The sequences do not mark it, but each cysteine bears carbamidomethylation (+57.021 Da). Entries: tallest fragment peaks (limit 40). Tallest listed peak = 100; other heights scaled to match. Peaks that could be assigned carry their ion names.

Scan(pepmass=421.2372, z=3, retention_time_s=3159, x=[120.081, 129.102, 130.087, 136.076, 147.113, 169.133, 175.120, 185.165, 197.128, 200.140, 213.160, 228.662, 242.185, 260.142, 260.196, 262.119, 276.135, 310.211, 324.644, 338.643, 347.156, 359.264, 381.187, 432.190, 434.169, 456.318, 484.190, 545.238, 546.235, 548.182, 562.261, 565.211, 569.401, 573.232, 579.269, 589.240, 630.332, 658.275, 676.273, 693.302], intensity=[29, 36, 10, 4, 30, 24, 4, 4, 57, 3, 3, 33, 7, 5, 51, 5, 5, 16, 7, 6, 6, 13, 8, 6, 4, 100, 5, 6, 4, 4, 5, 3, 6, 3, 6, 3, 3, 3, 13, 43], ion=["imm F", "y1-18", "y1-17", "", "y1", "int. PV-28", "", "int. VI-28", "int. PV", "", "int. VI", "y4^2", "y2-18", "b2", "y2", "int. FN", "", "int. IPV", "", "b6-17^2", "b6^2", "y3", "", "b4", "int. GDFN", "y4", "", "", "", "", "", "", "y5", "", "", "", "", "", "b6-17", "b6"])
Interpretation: MKGDFNIPVIK, probability 0.99
Theoretical neutral mass: 1260.6900 Da | Mass error: -0.2 ppm | Explained intensity: 87% | Bond coverage: 7 of 10 | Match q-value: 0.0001 | Measured neutral mass: 1260.690 Da

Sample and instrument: Sampled organism(s): Dicentrarchus labrax. The protein sample was treated with trypsin for digestion. Acquisition was done on Orbitrap Exploris 480.